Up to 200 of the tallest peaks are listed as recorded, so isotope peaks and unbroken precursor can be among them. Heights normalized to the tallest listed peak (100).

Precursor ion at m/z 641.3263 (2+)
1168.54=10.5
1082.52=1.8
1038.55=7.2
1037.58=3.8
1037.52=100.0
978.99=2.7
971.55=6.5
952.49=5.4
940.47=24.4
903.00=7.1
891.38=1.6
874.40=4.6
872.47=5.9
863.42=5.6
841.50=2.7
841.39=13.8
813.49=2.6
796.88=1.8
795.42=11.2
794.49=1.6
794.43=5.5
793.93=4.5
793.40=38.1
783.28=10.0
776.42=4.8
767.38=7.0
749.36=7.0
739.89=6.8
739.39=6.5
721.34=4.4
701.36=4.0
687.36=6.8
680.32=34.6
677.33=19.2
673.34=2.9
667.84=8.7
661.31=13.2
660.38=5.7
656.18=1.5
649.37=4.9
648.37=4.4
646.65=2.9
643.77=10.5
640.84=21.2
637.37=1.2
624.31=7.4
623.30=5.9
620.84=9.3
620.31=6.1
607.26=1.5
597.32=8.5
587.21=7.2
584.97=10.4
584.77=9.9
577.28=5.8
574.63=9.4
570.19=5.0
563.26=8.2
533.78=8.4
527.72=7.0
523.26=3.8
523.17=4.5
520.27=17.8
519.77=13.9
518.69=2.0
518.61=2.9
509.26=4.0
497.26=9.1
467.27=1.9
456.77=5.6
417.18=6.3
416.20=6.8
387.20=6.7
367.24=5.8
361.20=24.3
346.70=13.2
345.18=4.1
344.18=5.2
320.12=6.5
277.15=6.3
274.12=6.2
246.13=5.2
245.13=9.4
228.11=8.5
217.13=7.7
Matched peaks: y2 +WR = 361.20, y4 +FD = 623.30, y5 +G = 680.32, y6 +I = 793.40, y7 +F = 940.47, y8 +P = 1037.52, y9 +M = 1168.54, a2 = 217.13, int(PFIGFD) = 677.33
Candidate: LMPFIGFDWR
Match probability: 0.99
Monoisotopic mass: 1280.6376 Da | From protein: Multicopper oxidase, type 3 (Fjoh_3078, A5FFC4) | Termini: one end was not made by the enzyme

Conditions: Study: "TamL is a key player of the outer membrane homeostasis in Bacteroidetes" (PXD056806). Taxonomy: Flavobacterium johnsoniae. Conditions of this sample: medium: CYE medium. The proteins underwent trypsin digestion. Instrument = timsTOF Pro.